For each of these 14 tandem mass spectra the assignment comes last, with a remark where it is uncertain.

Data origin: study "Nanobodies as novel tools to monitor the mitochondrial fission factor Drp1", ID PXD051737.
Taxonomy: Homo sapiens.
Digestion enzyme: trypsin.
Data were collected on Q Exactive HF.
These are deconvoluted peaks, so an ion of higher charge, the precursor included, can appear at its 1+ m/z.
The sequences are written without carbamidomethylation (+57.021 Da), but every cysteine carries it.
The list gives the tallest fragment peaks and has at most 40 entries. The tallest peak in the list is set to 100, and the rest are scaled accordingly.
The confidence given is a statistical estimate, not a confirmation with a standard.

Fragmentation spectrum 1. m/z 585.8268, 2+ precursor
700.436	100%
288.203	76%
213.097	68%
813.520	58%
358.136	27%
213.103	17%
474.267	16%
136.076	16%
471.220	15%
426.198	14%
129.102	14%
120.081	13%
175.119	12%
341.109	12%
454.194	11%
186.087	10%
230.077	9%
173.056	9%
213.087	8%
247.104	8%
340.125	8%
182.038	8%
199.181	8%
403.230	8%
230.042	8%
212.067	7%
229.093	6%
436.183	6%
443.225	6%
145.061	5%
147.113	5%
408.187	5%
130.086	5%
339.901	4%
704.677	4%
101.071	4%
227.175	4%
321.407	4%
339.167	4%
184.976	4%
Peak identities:
y1: 175.119
y2: 288.203
y3: 403.230
y4: 474.267
y6: 700.436
y7: 813.520
b2: 173.056
b3: 230.077
b4: 358.136
b5: 471.220
b3-H2O: 212.067
b4-H2O: 340.125
b4-NH3: 341.109
b5-NH3: 454.194
a2: 145.061
a5: 443.225
internal GQ: 186.087
internal IL-CO: 199.181
internal IL: 227.175
immonium Q: 101.071
Proposed peptides:
1. N(+0.98)GGQILIADLR 0.95
Chemical formula: C50H87N15O17
Precursor neutral mass: 1169.639 Da

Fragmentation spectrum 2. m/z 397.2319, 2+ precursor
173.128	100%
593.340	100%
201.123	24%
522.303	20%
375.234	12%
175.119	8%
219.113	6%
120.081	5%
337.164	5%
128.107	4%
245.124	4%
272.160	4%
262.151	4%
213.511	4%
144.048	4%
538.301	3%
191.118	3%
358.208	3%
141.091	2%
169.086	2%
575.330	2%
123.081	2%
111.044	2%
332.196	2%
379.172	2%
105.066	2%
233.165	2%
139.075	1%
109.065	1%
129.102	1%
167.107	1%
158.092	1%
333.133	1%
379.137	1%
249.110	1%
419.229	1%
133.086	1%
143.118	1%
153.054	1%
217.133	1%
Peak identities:
y1: 175.119
y2: 262.151
y3: 375.234
y4: 522.303
y5: 593.340
b2: 201.123
b3: 272.160
b4: 419.229
y1-NH3: 158.092
y2-NH3: 245.124
y3-NH3: 358.208
y5-H2O: 575.330
a2: 173.128
internal AF-CO: 191.118
internal AF: 219.113
internal IAF: 332.196
immonium F: 120.081
Proposed peptides:
1. SIAFISR 0.98
Chemical formula: C36H60N10O10
Precursor neutral mass: 792.449 Da

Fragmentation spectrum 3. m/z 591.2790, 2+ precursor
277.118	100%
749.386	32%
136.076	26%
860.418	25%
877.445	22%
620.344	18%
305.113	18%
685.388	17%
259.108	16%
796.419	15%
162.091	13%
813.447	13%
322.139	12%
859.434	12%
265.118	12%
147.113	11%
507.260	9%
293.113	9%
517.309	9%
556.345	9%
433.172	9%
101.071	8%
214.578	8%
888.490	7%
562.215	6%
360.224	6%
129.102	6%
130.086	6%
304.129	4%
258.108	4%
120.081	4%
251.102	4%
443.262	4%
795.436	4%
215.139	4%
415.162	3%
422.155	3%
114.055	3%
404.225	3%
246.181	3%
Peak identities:
y1: 147.113
y2: 246.181
y3: 360.224
y4: 507.260
y5: 620.344
y6: 749.386
y7: 877.445
b2: 305.113
b3: 433.172
b4: 562.215
y1-H2O: 129.102
y1-NH3: 130.086
y4-CH4SO: 443.262
y5-CH4SO: 556.345
y6-CH4SO: 685.388
y7-CH4SO: 813.447
y7-H2O: 859.434
y7-NH3: 860.418
b3-H2O: 415.162
a1: 114.055
a2: 277.118
internal QE: 258.108
immonium Q: 101.071
immonium Y: 136.076
Proposed peptides:
1. (+26.02)-DYQELM(+15.99)NVK 0.75
2. none of these 0.25
Precursor neutral mass: 1180.543 Da

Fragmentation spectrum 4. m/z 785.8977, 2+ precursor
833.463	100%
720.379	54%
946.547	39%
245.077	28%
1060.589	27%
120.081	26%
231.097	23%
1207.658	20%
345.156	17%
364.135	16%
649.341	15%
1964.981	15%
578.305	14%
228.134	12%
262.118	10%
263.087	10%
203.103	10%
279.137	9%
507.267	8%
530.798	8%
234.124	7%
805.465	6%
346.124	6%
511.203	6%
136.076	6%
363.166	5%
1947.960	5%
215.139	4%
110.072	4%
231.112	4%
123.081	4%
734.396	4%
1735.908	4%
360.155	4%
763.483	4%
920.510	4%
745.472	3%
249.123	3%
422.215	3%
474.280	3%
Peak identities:
y2: 263.087
y3: 364.135
y4: 511.203
b2: 228.134
b5: 507.267
b6: 578.305
b7: 649.341
b8: 720.379
b9: 833.463
b10: 946.547
b11: 1060.589
b11^2: 530.798
b12: 1207.658
y2-H2O: 245.077
y3-H2O: 346.124
a9: 805.465
internal TE-CO: 203.103
internal TE: 231.097
internal FT-H2O: 231.112
internal NF-CO: 234.124
internal FT: 249.123
internal NF: 262.118
internal NFT-H2O: 345.156
internal NFT: 363.166
immonium H: 110.072
immonium F: 120.081
Proposed peptides:
1. VQAHAAAALINFTED 0.99
Chemical formula: C69H107N19O23
Precursor neutral mass: 1569.781 Da

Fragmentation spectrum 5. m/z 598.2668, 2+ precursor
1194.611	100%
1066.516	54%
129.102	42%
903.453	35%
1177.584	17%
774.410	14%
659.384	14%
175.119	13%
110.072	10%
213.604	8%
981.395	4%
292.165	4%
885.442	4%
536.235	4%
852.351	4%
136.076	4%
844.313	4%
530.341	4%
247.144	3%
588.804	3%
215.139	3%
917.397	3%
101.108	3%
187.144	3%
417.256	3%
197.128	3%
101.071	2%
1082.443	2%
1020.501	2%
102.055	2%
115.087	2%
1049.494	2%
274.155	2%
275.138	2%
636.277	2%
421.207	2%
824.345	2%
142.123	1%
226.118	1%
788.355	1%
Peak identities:
y1: 175.119
y5: 636.277
y7: 852.351
y8: 981.395
y9: 1082.443
b2: 215.139
y7-CH4SO: 788.355
y8-CH4SO: 917.397
b2-H2O: 197.128
a2: 187.144
immonium Q: 101.071
immonium E: 102.055
Proposed peptides:
1. LTESEDM(+15.99)AQR 0.85
2. none of these 0.15
Chemical formula: C46H78N14O21S
Precursor neutral mass: 1194.519 Da

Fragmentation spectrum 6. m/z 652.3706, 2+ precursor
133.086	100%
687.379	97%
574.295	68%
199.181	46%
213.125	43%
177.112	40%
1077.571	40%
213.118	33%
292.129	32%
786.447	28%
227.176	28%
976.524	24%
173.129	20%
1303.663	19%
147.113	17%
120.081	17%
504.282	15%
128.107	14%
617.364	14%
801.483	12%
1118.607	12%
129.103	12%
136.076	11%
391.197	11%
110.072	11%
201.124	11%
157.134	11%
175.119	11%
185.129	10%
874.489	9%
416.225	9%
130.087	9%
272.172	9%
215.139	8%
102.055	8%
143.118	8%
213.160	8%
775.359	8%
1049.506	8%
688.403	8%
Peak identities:
y1: 175.119
y2: 272.172
y4: 416.225
y6: 574.295
y7: 687.379
y8: 786.447
y9: 976.524
y10: 1077.571
b2: 227.176
b5: 617.364
a2: 199.181
internal VI: 213.160
internal LT: 215.139
internal TW(+3.99): 292.129
internal TW(+3.99)V: 391.197
internal LTW(+3.99)V: 504.282
Proposed peptides:
1. LLTW(+3.99)VIGTGSPR 0.90
Chemical formula: C59H98N16O17
Precursor neutral mass: 1302.727 Da

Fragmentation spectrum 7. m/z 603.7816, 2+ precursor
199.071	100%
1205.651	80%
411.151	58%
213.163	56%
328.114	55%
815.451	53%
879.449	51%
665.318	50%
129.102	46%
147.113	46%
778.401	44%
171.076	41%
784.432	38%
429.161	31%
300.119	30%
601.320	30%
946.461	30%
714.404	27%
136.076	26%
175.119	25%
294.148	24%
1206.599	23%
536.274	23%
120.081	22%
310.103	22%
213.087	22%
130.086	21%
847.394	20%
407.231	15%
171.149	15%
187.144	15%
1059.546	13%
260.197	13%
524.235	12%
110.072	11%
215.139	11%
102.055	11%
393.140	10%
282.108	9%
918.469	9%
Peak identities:
y1: 147.113
y2: 294.148
y3: 407.231
y4: 536.274
y5: 665.318
y6: 778.401
y7: 879.449
b2: 199.071
b3: 328.114
b4: 429.161
y1-H2O: 129.102
y1-NH3: 130.086
y5-CH4SO: 601.320
y6-CH4SO: 714.404
y7-CH4SO: 815.451
b3-H2O: 310.103
b4-H2O: 411.151
b5-H2O: 524.235
a2: 171.076
a3: 300.119
internal TL-CO: 187.144
internal TL: 215.139
immonium E: 102.055
Proposed peptides:
1. (+26.02)-DGETLEELM(+15.99)K 0.85
2. none of these 0.15
Precursor neutral mass: 1205.549 Da

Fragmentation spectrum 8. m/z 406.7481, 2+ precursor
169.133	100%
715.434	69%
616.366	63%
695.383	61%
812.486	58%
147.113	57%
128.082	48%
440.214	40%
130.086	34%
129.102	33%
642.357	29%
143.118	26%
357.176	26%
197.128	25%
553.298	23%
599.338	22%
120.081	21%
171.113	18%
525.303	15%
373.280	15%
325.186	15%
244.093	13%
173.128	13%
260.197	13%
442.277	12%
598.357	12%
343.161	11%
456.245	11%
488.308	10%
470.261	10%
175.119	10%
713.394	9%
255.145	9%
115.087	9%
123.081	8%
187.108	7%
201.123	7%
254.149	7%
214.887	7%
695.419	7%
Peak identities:
y1: 147.113
y2: 260.197
y3: 373.280
y4: 488.308
y5: 616.366
y6: 715.434
b2: 197.128
b3: 325.186
b4: 440.214
b5: 553.298
y1-H2O: 129.102
y1-NH3: 130.086
y5-H2O: 598.357
y5-NH3: 599.338
a2: 169.133
a5: 525.303
p: 812.486
internal QD: 244.093
internal VQD: 343.161
internal QDL: 357.176
internal VQDL: 456.245
internal QDLI: 470.261
Proposed peptides:
1. PVQDLIK 0.90
Chemical formula: C37H65N9O11
Precursor neutral mass: 811.482 Da

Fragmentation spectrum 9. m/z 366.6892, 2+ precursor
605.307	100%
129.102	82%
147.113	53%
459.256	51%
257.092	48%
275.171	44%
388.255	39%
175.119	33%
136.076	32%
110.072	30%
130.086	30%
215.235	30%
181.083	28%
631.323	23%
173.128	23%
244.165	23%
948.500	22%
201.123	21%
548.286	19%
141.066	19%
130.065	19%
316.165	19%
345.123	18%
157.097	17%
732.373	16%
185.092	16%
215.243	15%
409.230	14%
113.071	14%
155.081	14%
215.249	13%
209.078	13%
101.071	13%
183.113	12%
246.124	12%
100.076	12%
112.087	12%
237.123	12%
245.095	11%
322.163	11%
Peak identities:
y1: 147.113
y3: 275.171
y4: 388.255
y5: 548.286
y6: 605.307
b2: 185.092
b3: 345.123
y1-H2O: 129.102
y1-NH3: 130.086
y2-NH3: 201.123
a1: 100.076
a2: 157.097
p: 732.373
Proposed peptides:
1. (+26.02)-TGCIGAK 0.85
2. none of these 0.15
Precursor neutral mass: 731.364 Da

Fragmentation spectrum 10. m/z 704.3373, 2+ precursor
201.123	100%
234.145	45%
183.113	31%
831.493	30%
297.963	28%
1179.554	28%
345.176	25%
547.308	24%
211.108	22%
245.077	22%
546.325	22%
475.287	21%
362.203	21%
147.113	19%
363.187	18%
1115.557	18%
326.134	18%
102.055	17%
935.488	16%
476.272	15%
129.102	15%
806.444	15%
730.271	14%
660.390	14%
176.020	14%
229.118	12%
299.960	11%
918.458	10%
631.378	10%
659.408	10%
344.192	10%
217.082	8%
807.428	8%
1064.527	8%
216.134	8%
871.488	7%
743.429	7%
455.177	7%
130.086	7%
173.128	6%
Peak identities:
y1: 147.113
y2: 234.145
y3: 363.187
y4: 476.272
y5: 547.308
y6: 660.390
y7: 807.428
y8: 935.488
y9: 1064.527
y10: 1179.554
b2: 229.118
y1-H2O: 129.102
y1-NH3: 130.086
y2-H2O: 216.134
y3-H2O: 345.176
y7-CH4SO: 743.429
y8-CH4SO: 871.488
y8-NH3: 918.458
y10-CH4SO: 1115.557
b2-H2O: 211.108
b3-H2O: 326.134
b4-H2O: 455.177
b6-H2O: 730.271
a1: 102.055
a2: 201.123
internal Q(+0.98)S: 217.082
internal DE: 245.077
Proposed peptides:
1. EVDEQM(+15.99)LAIQ(+0.98)SK 0.60
2. EVDEQ(+0.98)M(+15.99)LAIQSK 0.20
3. none of these 0.20
The doubt is over which residue is modified.
Precursor neutral mass: 1406.660 Da

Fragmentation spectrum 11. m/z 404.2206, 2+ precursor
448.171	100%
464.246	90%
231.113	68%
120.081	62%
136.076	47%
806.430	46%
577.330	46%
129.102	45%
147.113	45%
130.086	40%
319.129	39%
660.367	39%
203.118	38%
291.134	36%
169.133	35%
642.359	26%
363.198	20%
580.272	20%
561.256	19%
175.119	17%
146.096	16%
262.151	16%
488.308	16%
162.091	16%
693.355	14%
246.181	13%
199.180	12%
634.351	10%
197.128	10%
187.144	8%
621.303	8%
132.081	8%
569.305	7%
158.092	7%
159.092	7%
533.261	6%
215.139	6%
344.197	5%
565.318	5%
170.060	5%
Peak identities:
y1: 175.119
y2: 262.151
y3: 363.198
y4: 464.246
y5: 577.330
y6: 634.351
b2: 231.113
b3: 344.197
y1-NH3: 158.092
a1: 146.096
a2: 203.118
immonium F: 120.081
Proposed peptides:
1. (+26.02)-FGLTTSR 0.65
2. none of these 0.35
Precursor neutral mass: 806.427 Da

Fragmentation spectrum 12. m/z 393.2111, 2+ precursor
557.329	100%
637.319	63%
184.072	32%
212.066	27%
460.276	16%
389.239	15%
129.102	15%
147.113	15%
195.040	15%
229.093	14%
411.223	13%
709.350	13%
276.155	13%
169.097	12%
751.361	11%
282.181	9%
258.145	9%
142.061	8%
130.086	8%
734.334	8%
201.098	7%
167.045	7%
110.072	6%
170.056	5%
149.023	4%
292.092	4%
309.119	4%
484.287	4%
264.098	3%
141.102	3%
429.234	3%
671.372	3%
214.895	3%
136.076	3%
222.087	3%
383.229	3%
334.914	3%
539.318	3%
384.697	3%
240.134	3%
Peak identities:
y1: 147.113
y2: 276.155
y3: 389.239
y4: 460.276
y5: 557.329
y6: 671.372
b2: 229.093
y1-H2O: 129.102
y1-NH3: 130.086
y2-H2O: 258.145
y5-H2O: 539.318
b2-NH3: 212.066
b3-NH3: 309.119
a2: 201.098
p-NH3^2: 384.697
internal PA-CO: 141.102
internal PA: 169.097
internal PAL: 282.181
internal PALE: 411.223
Proposed peptides:
1. NNPALEK 0.99
Chemical formula: C33H56N10O12
Precursor neutral mass: 784.408 Da

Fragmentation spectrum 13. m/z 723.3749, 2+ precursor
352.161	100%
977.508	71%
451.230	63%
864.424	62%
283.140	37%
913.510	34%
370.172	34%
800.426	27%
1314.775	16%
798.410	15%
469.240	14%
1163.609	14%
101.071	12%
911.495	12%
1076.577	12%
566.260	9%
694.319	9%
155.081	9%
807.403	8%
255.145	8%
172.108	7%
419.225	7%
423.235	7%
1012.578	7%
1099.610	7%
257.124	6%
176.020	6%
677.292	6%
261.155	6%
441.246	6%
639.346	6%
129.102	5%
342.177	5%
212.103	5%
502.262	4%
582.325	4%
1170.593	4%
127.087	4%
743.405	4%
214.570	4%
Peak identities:
y2: 261.155
y4: 419.225
y5: 566.260
y6: 694.319
y7: 807.403
y8: 864.424
y9: 977.508
y10: 1076.577
y11: 1163.609
b2: 155.081
b3: 283.140
b4: 370.172
b5: 469.240
b6: 582.325
b7: 639.346
y1-H2O: 129.102
y5-CH4SO: 502.262
y6-NH3: 677.292
y7-CH4SO: 743.405
y8-CH4SO: 800.426
y9-CH4SO: 913.510
y10-CH4SO: 1012.578
y11-CH4SO: 1099.610
b4-H2O: 352.161
b5-H2O: 451.230
a2: 127.087
a3: 255.145
a4: 342.177
a5: 441.246
immonium Q: 101.071
Proposed peptides:
1. (+26.02)-AGQSVIGLQM(+15.99)GTNK 0.90
Precursor neutral mass: 1444.735 Da

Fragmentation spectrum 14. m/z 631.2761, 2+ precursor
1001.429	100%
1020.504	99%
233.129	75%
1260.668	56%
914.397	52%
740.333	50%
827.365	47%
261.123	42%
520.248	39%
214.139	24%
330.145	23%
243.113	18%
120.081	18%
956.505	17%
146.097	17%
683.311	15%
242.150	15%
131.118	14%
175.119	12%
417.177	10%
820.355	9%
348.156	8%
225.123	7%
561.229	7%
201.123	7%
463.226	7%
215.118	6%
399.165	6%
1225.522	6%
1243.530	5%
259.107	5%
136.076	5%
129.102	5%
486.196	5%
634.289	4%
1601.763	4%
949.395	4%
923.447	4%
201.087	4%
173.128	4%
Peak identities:
y1: 175.119
y5: 463.226
y6: 520.248
y7: 683.311
y8: 740.333
y9: 827.365
y10: 914.397
y11: 1001.429
b2: 261.123
b3: 348.156
b2-H2O: 243.113
b3-H2O: 330.145
b4-H2O: 417.177
b6-H2O: 561.229
a1: 146.097
a2: 233.129
immonium F: 120.081
immonium Y: 136.076
Proposed peptides:
1. (+26.02)-FSSSSGYGGGSSR 0.80
2. none of these 0.20
Precursor neutral mass: 1260.538 Da